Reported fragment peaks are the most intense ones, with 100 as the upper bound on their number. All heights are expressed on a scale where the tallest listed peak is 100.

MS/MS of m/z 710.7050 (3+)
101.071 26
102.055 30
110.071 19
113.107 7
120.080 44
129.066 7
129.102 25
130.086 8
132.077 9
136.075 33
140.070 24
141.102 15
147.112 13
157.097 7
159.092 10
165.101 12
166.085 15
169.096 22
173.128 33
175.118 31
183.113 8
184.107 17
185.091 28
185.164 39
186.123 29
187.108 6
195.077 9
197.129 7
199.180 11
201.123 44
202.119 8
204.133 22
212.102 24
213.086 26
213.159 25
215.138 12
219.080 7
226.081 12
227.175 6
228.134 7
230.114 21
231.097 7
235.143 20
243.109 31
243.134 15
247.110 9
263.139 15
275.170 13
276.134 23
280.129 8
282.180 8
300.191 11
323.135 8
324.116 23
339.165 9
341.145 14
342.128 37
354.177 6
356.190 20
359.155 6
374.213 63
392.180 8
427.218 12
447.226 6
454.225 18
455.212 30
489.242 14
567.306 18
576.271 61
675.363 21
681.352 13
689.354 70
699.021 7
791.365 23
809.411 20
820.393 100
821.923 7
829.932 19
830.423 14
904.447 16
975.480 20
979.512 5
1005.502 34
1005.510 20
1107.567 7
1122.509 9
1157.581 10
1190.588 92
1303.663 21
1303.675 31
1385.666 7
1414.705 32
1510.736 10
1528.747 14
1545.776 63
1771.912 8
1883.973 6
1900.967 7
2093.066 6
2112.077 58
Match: QTELLNQLGQK(cam)MLSDAQR, 90%
Mods: carbamidomethylation on K11 | Share of listed intensity explained: 55% | Backbone bonds with an ion: 13 of 17 | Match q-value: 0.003 | Precursor neutral mass: 2129.093 Da | Order taken from the database: Q1-T2, N6-Q7, G9-Q10, A16-Q17
Explained peaks:
| m/z | ion |
|---|---|
| 101.071 | a1 |
| 102.055 | imm. E |
| 173.128 | internal-LS-CO |
| 175.118 | y1 |
| 183.113 | internal-LS-H2O |
| 199.180 | internal-LL-CO |
| 201.123 | internal-LS |
| 202.119 | a2 |
| 212.102 | b2-H2O |
| 213.086 | b2-NH3 |
| 215.138 | internal-EL-CO |
| 227.175 | internal-LL |
| 228.134 | internal-LN |
| 230.114 | b2 |
| 231.097 | internal-TE |
| 243.109 | internal-NQ |
| 243.134 | internal-EL |
| 280.129 | y5-NH3^2+ |
| 341.145 | b3-H2O |
| 342.128 | b3-NH3 |
| 356.190 | internal-LNQ |
| 359.155 | b3 |
| 374.213 | y3 |
| 454.225 | b4-H2O |
| 455.212 | b4-NH3 |
| 489.242 | y4 |
| 567.306 | b5-H2O |
| 576.271 | y5 |
| 681.352 | b6-H2O |
| 689.354 | y6 |
| 809.411 | b7-H2O |
| 820.393 | y7 |
| 829.932 | y14^2+ |
| 979.512 | b9-H2O |
| 1005.510 | y8 |
| 1107.567 | b10-H2O |
| 1190.588 | y10 |
| 1303.675 | y11 |
| 1414.705 | y12-NH3 |
| 1528.747 | y13-NH3 |
| 1545.776 | y13 |
| 1883.973 | y16-NH3 |
| 1900.967 | y16 |

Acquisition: Cleaved with trypsin. The instrument used was Q Exactive. The peak lists were processed by MaxQuant, which moves fragments of known charge to their 1+ m/z.